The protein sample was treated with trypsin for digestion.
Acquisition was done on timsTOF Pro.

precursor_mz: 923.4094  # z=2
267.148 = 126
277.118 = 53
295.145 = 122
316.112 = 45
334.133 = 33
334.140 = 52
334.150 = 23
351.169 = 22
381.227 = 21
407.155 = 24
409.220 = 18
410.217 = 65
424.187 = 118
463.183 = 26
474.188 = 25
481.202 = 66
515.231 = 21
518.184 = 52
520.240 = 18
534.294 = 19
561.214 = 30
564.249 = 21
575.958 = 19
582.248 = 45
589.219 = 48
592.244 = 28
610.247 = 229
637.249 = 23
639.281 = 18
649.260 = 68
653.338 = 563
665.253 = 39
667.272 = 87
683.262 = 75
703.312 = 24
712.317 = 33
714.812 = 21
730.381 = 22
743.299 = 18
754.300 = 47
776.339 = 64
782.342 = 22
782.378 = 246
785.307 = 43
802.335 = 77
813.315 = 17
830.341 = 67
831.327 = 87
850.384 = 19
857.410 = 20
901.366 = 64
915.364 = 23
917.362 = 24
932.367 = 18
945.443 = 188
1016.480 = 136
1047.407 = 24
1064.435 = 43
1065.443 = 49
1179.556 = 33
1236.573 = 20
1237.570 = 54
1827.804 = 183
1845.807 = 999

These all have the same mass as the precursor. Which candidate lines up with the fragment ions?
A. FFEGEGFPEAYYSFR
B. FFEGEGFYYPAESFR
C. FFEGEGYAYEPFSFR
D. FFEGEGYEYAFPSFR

C
The b and y ions that match come to 9 for A, 9 for B, 16 for C and 12 for D.

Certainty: 0.99
Peak identities: y3 (409.220) | y5 (653.338) | y6 (782.378) | y7 (945.443) | y8 (1016.480) | y9 (1179.556) | y10 (1236.573) | y13(2+) (776.339) | b2 (295.145) | b3 (424.187) | b4 (481.202) | b5 (610.247) | b6 (667.272) | b7 (830.341) | b8 (901.366) | b9 (1064.435) | y12-NH3(2+) (703.312) | b5-H2O (592.244) | b6-H2O (649.260) | a2 (267.148) | a6 (639.281) | a7 (802.335) | precursor (1845.807) | int(FE) (277.118) | int(EGE) (316.112) | int(FEG) (334.140) | int(GEGY) (407.155) | int(FEGE) (463.183) | b9 isotope (1065.443)